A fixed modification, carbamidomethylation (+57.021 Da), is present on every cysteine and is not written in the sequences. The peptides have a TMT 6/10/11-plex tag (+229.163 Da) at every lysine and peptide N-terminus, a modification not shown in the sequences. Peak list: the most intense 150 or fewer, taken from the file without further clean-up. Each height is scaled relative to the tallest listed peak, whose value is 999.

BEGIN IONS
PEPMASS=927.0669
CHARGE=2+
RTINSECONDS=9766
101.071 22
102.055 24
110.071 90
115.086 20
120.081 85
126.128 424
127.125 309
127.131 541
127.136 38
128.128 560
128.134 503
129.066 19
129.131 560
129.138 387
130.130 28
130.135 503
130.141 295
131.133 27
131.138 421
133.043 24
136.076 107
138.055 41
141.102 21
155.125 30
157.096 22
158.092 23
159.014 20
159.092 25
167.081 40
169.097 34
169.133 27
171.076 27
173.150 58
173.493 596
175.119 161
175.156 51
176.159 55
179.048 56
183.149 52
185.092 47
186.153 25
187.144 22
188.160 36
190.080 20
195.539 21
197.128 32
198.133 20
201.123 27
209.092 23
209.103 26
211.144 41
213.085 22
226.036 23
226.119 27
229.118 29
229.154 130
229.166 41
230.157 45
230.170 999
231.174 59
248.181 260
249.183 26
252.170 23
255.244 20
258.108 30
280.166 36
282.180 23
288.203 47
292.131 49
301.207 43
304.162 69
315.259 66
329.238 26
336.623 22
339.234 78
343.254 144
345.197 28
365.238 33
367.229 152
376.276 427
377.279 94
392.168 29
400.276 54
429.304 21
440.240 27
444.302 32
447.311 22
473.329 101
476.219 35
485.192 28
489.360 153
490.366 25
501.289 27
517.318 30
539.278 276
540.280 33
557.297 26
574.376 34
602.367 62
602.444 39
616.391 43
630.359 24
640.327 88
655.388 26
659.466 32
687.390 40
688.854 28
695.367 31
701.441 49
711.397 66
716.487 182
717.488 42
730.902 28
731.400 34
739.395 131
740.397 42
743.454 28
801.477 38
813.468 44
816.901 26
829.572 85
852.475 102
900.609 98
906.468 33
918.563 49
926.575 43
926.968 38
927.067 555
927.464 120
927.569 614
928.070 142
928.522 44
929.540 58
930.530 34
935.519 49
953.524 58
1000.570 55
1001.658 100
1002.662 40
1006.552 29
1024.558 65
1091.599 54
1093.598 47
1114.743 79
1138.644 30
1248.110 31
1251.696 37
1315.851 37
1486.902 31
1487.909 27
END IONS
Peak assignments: 376.276 y1 +K, 489.360 y2 +L, 602.444 y3 +I, 659.466 y4 +G, 716.487 y5 +G, 829.572 y6 +L, 900.609 y7 +A, 1001.658 y8 +T, 1114.743 y9 +L, 1486.902 y13, 367.229 b1 +H, 539.278 b3 +GN[Deamidated], 640.327 b4 +T, 739.395 b5 +V, 852.475 b6 +L, 953.524 b7 +T, 1024.558 b8 +A, 1251.696 b11 +LGG, 935.519 b7-18, 1006.552 b8-18, 339.234 a1, 711.397 a5, 918.563 p-17^2, 927.067 p^2, 110.071 immonium H, 230.170 tag ion, 126.128 reporter, 127.125 reporter, 127.131 reporter, 127.136 reporter, 128.128 reporter, 128.134 reporter, 129.131 reporter, 129.138 reporter, 130.130 reporter, 130.135 reporter, 130.141 reporter, 131.133 reporter, 131.138 reporter, 231.174 tag ion 13C, 377.279 y1 13C, 490.366 y2 13C, 540.280 b3 13C, 717.488 y5 13C, 740.397 b5 13C, 927.569 p^2 13C, 928.070 p^2 13C2, 1002.662 y8 13C, 1487.909 y13 13C
Best candidate: HGN[Deamidated]TVLTALGGILK
Certainty: confident
Close rivals: -
Elemental formula: C78[13C]8H147N19[15N]2O23; Mass error: +0.3 ppm; Explained intensity: 67%; Bonds covered: 12 of 13; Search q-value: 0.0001

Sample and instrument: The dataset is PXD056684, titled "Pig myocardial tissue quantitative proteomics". Origin (species): Sus scrofa domesticus. The sample: strain: Large White; material: myocardial tissue. Peptides were generated by digestion with trypsin. How were the spectra acquired? On Orbitrap Fusion, using HCD.